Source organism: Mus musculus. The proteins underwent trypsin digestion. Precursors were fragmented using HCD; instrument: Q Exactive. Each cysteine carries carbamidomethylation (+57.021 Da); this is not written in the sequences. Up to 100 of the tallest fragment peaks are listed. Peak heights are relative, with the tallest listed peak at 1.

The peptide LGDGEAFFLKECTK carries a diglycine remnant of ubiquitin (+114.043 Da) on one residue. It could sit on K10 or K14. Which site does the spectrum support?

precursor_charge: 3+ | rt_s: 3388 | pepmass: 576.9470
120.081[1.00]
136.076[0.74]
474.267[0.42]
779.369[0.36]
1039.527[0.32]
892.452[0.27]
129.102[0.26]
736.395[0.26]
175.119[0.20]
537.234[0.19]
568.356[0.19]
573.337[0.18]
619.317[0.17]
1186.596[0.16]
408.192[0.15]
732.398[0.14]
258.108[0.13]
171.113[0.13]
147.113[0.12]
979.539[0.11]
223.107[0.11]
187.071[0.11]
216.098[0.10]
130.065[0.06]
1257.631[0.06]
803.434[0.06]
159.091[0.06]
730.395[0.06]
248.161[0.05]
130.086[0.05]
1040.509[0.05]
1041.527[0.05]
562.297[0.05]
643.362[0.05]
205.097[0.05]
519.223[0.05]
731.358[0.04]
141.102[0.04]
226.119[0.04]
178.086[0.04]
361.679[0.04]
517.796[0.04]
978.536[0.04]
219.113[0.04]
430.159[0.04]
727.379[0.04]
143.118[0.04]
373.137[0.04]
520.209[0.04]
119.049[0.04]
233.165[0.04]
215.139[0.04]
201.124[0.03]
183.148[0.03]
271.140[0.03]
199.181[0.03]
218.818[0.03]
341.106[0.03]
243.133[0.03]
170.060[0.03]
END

Modified at K10: LGDGEAFFLK[+114.0429]ECTK. K10, not K14, is consistent with y1 at 147.113, y3 at 408.192 and y4 at 537.234.

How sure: 0.99
Fragment annotation:
  120.081 imm. F
  779.369 y5
  1039.527 y7
  892.452 y6
  129.102 y1-H2O
  537.234 y4
  1186.596 y8
  408.192 y3
  258.108 int GEA
  171.113 b2
  147.113 y1
  187.071 int GE
  1257.631 y9
  248.161 y2
  130.086 y1-NH3
  519.223 y4-H2O
  219.113 int AF
  143.118 a2
  373.137 int DGEA
  520.209 y4-NH3